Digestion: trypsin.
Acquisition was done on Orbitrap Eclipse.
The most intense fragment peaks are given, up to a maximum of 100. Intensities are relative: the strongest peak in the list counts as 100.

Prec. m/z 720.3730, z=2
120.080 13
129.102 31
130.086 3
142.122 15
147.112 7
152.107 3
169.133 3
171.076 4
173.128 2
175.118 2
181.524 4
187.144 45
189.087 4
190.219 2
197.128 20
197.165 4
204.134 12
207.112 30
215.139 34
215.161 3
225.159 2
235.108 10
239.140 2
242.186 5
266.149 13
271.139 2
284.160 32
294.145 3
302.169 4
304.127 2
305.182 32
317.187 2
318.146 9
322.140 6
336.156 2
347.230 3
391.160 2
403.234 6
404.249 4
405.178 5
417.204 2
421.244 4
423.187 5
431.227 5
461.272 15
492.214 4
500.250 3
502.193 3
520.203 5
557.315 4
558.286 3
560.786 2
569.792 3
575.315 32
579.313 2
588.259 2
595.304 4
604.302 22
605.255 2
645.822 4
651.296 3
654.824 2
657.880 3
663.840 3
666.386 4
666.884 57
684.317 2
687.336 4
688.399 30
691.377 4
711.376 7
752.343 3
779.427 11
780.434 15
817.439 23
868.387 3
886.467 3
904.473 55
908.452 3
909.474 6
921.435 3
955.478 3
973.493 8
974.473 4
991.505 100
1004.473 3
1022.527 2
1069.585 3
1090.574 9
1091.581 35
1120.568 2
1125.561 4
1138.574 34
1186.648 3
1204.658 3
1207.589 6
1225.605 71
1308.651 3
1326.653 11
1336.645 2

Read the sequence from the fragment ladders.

The precursor, m/z 720.3730 with charge state 2+, has neutral mass 1438.731 Da.

y-ion ladder, read starting at the C-terminus, from H2O plus a proton (19.018):
y1 147.112: +128.094 = K
y2 204.134: +57.022 = G
y3 305.182: +101.048 = T
y4 404.249: +99.067 = V
y5 461.272: +57.023 = G
y6 575.315: +114.043 = N
y7 688.399: +113.084 = L/I
y8 817.439: +129.040 = E
y9 904.473: +87.034 = S
y10 991.505: +87.032 = S
y11 1138.574: +147.069 = F
y12 1225.605: +87.031 = S
y13 1326.653: +101.048 = T
MH+ minus the last y ion: 113.09 = L/I

b fragments, read from the N-terminus, starting with one proton (1.007):
b2 215.139: +214.132 = possibly L/I + T (order not shown)
b3 302.169: +87.030 = S
b ion 752.343: +450.174 = residues not identified by this step

ITSFSSEINGVTGK, calculated mass 1438.730 Da, is the peptide that was matched. The ladders do not distinguish L from I.

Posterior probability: 99%
Annotation:
120.080	Imm-F
129.102	y1-H2O
130.086	y1-NH3
147.112	y1
171.076	internal-TS-H2O
187.144	a2
189.087	internal-TS
197.128	b2-H2O
204.134	y2
207.112	internal-SF-CO
215.139	b2
235.108	internal-SF
271.139	internal-NGV
284.160	b3-H2O
302.169	b3
304.127	internal-SFS-H2O
305.182	y3
318.146	internal-TSF-H2O
322.140	internal-SFS
336.156	internal-TSF
404.249	y4
423.187	internal-TSFS
431.227	b4-H2O
461.272	y5
558.286	y6-NH3
560.786	y11-H2O^2
569.792	y11^2
575.315	y6
604.302	y12-H2O^2
654.824	y13-H2O^2
688.399	y7
752.343	b7
817.439	y8
886.467	y9-H2O
904.473	y9
973.493	y10-H2O
974.473	y10-NH3
991.505	y10
1120.568	y11-H2O
1138.574	y11
1207.589	y12-H2O
1225.605	y12
1308.651	y13-H2O
1326.653	y13